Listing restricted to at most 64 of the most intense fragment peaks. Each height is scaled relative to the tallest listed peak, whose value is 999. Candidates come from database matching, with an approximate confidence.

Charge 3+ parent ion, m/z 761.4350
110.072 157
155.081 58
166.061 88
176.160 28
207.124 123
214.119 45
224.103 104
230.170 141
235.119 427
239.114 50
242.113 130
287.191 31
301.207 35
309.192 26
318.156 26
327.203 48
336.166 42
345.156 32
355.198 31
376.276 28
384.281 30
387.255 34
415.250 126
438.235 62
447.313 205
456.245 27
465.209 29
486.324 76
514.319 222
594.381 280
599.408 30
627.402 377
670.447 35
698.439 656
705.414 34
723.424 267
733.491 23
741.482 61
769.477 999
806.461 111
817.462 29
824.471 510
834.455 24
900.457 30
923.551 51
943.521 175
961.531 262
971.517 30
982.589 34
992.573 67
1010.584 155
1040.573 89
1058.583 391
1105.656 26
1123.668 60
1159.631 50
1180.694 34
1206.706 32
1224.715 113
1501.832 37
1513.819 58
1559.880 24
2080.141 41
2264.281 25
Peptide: (tmt)-GQVLAAPGSITPHTEFK(tmt)A, almost certain
Formula: C98[13C]8H170N24[15N]2O29
Monoisotopic mass: 2281.2836 Da
Share of listed intensity explained: 91%
Bond coverage: 15 of 17
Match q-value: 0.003
Source protein: Elongation factor Tu (tuf, P64028)
Organism: Staphylococcus aureus
Marked peaks: b(6) = 769.477; b(5) = 698.439; y(5) = 824.471; internal PH = 235.119; y(7) = 1058.583; b(4) = 627.402; y(3) = 594.381; y(4) = 723.424; y(6) = 961.531; b(3) = 514.319; y(2) = 447.313; y(6)-H2O = 943.521; H immonium = 110.072; b(9) = 1010.584; intact tag = 230.170; internal PGS = 242.113; b(2) = 415.250; internal PH-CO = 207.124; b(11) = 1224.715; y(5)-H2O = 806.461; internal PGS-H2O = 224.103; y(7)-H2O = 1040.573; a(3) = 486.324; b(9)-H2O = 992.573; a(6) = 741.482; b(10) = 1123.668; internal PG = 155.081; y(12) = 1513.819; b(8) = 923.551; internal HT = 239.114; y(8) = 1159.631; internal TPH = 336.166; a(5) = 670.447; a(9) = 982.589; y(4)-H2O = 705.414; a(2) = 387.255; b(11)-H2O = 1206.706; internal PGSI = 355.198; b(1) = 287.191; a(4) = 599.408; internal PHTE = 465.209; internal PGSIT = 456.245; internal TPH-H2O = 318.156; b(10)-H2O = 1105.656; b(14) = 1559.880

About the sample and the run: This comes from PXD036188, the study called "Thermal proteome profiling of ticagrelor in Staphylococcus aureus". The sample was prepared from Staphylococcus aureus. The sample: tmt mix: ticagrelor doses and temperatures (2D thermal proteome profiling). The peptides result from digestion with trypsin. Run on Q Exactive.